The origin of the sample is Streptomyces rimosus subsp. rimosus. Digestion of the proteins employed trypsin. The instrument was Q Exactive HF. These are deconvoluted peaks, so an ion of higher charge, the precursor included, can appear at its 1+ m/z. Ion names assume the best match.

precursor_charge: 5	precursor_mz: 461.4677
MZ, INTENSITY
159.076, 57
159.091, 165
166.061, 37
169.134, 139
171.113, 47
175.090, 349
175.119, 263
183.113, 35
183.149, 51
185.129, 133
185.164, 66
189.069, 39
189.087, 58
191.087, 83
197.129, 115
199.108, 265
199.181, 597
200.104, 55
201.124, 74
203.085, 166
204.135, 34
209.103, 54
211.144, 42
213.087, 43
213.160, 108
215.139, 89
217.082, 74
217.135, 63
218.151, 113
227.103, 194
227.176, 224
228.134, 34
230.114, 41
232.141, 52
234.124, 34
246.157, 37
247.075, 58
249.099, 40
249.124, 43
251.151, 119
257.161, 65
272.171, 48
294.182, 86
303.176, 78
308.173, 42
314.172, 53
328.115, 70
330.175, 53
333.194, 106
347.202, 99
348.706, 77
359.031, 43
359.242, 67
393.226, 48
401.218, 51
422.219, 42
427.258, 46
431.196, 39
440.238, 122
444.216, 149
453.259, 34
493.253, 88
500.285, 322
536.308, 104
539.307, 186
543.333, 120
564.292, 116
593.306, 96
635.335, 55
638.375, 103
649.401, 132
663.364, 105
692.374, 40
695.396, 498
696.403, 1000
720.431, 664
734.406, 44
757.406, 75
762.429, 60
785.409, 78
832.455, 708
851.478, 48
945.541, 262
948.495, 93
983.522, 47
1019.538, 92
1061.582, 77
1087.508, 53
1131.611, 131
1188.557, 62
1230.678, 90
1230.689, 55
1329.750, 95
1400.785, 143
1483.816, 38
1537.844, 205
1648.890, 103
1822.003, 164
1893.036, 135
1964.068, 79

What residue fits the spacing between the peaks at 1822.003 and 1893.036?
With a residue mass of 71.037, alanine (A) matches the gap of 71.033.

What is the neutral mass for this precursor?
Taking the proton mass 1.00728 off the m/z and then multiplying by 5 gives 2302.302 Da.

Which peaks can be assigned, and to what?
175.119	y1+
199.181	a2+
200.104	int. AAG
227.176	b2+
228.134	int. AGV
232.141	y2+
303.176	y3+
308.173	int. HAV
393.226	int. HGVV
422.219	int. GVQH
440.238	y4+
539.307	y5+
638.375	y6+
692.374	y14-NH3++
695.396	y7+
832.455	y8+
945.541	y9+
1131.611	y11+
1230.678	y12+
1329.750	y13+
1400.785	y14+
1537.844	y15+
1822.003	y18+
1893.036	y19+
1964.068	y20+

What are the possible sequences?
LLIAAGVQHAVVADIHGVVHAGR (99%)